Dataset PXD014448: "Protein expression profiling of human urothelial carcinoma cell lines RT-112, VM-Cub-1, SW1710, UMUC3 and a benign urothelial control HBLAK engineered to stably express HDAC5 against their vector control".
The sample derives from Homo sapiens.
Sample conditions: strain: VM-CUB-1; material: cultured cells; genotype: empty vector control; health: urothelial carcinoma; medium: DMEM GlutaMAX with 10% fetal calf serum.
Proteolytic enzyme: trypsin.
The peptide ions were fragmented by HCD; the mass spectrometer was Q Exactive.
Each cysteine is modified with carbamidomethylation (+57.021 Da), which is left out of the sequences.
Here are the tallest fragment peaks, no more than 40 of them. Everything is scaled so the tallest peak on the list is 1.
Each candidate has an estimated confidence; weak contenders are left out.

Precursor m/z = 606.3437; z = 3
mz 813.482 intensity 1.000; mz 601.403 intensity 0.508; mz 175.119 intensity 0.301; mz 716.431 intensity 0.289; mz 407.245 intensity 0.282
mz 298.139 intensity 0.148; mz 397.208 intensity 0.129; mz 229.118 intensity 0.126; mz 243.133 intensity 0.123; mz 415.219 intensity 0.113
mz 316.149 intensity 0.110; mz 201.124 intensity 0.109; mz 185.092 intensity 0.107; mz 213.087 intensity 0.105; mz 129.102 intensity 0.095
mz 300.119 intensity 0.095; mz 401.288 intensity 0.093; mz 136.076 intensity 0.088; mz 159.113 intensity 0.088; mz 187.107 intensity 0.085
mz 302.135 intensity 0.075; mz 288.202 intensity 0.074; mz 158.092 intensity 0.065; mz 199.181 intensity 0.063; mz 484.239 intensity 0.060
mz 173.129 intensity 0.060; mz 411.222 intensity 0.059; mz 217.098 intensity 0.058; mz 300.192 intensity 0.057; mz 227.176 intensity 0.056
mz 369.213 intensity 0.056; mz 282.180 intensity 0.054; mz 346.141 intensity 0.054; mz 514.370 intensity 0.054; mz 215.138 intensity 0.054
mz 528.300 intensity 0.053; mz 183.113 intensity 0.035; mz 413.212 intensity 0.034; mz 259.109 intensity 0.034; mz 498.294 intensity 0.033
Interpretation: LDSVIEFSIPDSLLIR
Confidence in the match: 99%
Modifications: none
Chemical formula: C83H137N19O26
Theoretical neutral mass: 1815.9982 Da
Backbone bonds with an ion: 11 of 15
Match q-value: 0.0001
Organism: Homo sapiens
Observed mass: 1816.009 Da
Labelled peaks: {"y1-NH3": 158.092, "int. SV-CO": 159.113, "y1": 175.119, "int. PD-CO": 185.092, "int. SV": 187.107, "int. LL-CO": 199.181, "a2": 201.124, "int. PD": 213.087, "int. IE-CO": 215.138, "int. LL": 227.176, "b2": 229.118, "int. IE": 243.133, "int. SVI-H2O": 282.180, "y2": 288.202, "b3-H2O": 298.139, "int. PDS": 300.119, "int. SVI": 300.192, "int. DSV": 302.135, "b3": 316.149, "b4-H2O": 397.208, "y3": 401.288, "y7++": 407.245, "b4": 415.219, "y9-H2O++": 498.294, "y4": 514.370, "b5": 528.300, "y5": 601.403, "y6": 716.431, "y7": 813.482}